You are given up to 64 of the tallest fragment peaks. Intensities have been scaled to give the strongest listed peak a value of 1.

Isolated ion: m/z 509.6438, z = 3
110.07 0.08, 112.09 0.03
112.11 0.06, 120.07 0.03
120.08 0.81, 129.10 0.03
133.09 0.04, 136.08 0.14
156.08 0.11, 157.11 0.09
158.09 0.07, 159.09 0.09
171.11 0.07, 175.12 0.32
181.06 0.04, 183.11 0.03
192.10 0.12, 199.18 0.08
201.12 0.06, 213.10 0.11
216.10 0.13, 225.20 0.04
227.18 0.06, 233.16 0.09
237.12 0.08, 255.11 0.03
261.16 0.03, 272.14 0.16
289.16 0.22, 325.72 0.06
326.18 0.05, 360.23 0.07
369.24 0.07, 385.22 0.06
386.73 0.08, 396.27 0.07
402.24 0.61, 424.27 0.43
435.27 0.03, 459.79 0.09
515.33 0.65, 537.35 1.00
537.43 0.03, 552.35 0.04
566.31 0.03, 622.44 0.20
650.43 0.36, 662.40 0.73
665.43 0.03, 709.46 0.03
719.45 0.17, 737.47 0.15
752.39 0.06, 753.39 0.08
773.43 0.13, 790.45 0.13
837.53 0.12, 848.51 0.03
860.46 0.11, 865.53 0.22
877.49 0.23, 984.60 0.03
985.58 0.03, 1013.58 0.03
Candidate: RPVALLSQFLLNR
Reliability: 99%
Modified residues: none
Formula: C70H119N21O17
Mass error: +0.2 ppm
Bond coverage: 9 of 12
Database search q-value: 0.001
Neutral mass: 1525.910 Da
Residues the ladder does not order: R1-A4
Ions assigned:
b(5): 537.35
imm. F: 120.08
y(5): 662.40
y(4): 515.33
y(3): 402.24
b(4): 424.27
b(6): 650.43
y(1): 175.12
y(7): 877.49
b(8): 865.53
y(2): 289.16
a(6): 622.44
b(7)-H2O: 719.45
y(2)-NH3: 272.14
b(7): 737.47
y(6)-NH3: 773.43
y(6): 790.45
internal SQ: 216.10
a(8): 837.53
y(7)-NH3: 860.46
y(1)-H2O: 157.11
internal FL-CO: 233.16
internal LL-CO: 199.18
a(4): 396.27
b(7)-H2O++: 360.23
y(1)-NH3: 158.09
internal VA: 171.11
internal LL: 227.18
y(3)-NH3: 385.22
b(6)++: 325.72
internal LS: 201.12
internal LS-H2O: 183.11
internal FL: 261.16
imm. R-NH3: 112.09

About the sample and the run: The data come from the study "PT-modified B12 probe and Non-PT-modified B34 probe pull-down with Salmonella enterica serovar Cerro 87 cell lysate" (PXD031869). Source organism: Salmonella enterica subsp. enterica serovar Cerro. Pull-down of proteins from Salmonella enterica serovar Cerro 87 lysate using biotinylated DNA probes with or without phosphorothioate (PT) modification. The design compares proteins bound to the PT-modified probe (B12) with those bound to the non-PT probe (B34), which has the same sequence. Conditions of this sample: strain: Cerro 87; material: cell lysate pull-down; medium: LB; treatment: PT-modified DNA probe B12 pull-down. Protein digestion was performed with trypsin. Which instrument? Q Exactive.